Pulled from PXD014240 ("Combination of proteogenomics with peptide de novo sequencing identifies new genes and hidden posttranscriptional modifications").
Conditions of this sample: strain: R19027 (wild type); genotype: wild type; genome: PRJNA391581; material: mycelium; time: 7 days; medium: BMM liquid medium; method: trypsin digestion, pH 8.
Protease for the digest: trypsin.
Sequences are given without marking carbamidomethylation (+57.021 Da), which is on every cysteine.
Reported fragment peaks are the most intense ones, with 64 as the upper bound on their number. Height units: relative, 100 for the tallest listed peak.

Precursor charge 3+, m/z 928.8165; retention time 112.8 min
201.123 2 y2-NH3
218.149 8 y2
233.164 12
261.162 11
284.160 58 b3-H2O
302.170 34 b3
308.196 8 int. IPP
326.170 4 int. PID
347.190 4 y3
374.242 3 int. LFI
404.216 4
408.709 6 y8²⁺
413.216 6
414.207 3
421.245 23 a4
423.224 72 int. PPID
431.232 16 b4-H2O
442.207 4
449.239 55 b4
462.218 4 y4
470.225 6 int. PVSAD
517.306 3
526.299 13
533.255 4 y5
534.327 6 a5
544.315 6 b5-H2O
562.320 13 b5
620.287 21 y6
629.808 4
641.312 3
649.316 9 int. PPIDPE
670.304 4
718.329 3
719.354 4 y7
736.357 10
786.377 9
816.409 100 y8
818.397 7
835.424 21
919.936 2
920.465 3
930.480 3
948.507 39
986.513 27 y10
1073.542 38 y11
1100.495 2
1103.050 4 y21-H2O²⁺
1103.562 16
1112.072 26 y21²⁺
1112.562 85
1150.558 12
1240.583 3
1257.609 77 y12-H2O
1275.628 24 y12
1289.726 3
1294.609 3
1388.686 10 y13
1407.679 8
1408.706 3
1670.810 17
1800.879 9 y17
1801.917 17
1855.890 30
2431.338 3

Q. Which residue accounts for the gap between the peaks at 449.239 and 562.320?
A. Delta = 113.081; match: leucine or isoleucine (L/I) (residue mass 113.084).

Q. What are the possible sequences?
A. STLFIPPIDPESVIW(ox)SGLPVSADEAK (0.90)

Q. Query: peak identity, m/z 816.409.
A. The annotation at m/z 816.409 is y8, which stands for the last 8 residues (PVSADEAK), charge 1+.

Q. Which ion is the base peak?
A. For m/z 816.409, the assignment is y8: the last 8 residues (PVSADEAK), charge 1+.

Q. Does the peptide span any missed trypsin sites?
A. None were missed.

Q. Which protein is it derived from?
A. Xaa-Pro aminopeptidase (SMACR_04549, A0A8S8ZHE1), residues 117 to 142.